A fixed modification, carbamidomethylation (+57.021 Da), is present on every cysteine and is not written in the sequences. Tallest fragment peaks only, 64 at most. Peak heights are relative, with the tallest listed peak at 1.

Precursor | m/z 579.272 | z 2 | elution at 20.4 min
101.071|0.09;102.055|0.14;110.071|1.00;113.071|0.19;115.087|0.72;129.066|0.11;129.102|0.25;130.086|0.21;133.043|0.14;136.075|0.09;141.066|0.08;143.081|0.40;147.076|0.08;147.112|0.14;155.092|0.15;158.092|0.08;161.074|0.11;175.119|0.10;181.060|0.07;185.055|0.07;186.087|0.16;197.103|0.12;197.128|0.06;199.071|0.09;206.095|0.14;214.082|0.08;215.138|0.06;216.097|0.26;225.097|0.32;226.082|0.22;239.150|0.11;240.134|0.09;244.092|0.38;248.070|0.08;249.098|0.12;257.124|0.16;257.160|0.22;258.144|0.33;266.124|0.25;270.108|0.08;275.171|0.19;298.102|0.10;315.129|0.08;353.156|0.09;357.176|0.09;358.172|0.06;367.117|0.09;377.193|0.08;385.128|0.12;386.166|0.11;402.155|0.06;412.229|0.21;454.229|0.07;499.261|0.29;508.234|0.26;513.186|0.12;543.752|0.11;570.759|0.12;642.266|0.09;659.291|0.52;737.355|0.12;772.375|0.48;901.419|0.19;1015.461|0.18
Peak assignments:
- y1 +K, 147.112
- y2 +Q, 275.171
- y3 +H, 412.229
- y6 +LCS, 772.375
- y7 +E, 901.419
- y8 +N, 1015.461
- y8++, 508.234
- y9++ +A, 543.752
- b2 +AA, 143.081
- b3 +N, 257.124
- b4 +E, 386.166
- y1-H2O, 129.102
- y1-NH3, 130.086
- y2-H2O, 257.160
- y2-NH3, 258.144
- a2, 115.087
- a4, 358.172
- prec-NH3++, 570.759
- internal-AN-CO, 158.092
- internal-AN, 186.087
- internal-SH-CO, 197.103
- internal-NE-CO, 216.097
- internal-SH, 225.097
- internal-NE-H2O, 226.082
- internal-NE, 244.092
- internal-CS, 248.070
- internal-HQ, 266.124
- internal-ANE, 315.129
- internal-SHQ, 353.156
- internal-NEL, 357.176
- internal-CSH-H2O, 367.117
- internal-CSH, 385.128
- internal-CSHQ, 513.186
- imm. Q, 101.071
- imm. E, 102.055
- imm. H, 110.071
- imm. C(cam), 133.043
Sequence: AANELCSHQK
Chance of being right: 0.99
Other contenders: n/a
PTMs: only the fixed ones
Molecular formula: C46H76N16O17S
Intensity explained: 72%
Backbone bonds with an ion: 7 of 9
From protein: Proteasome subunit alpha type (bma-pas-6, A0A0K0J8C5)
Protein positions: 52-61
Protein's organism: Brugia malayi
Order taken from the database: L5-S7

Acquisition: Organism of origin: Brugia malayi. Recorded for this sample: material: microfilariae; time: microfilariae; treatment: PNGase F deglycosylation in 18O water; extract: total tryptic peptides (no enrichment). Protease used: trypsin. The mass spectrometer used was Q Exactive, with HCD as the fragmentation method.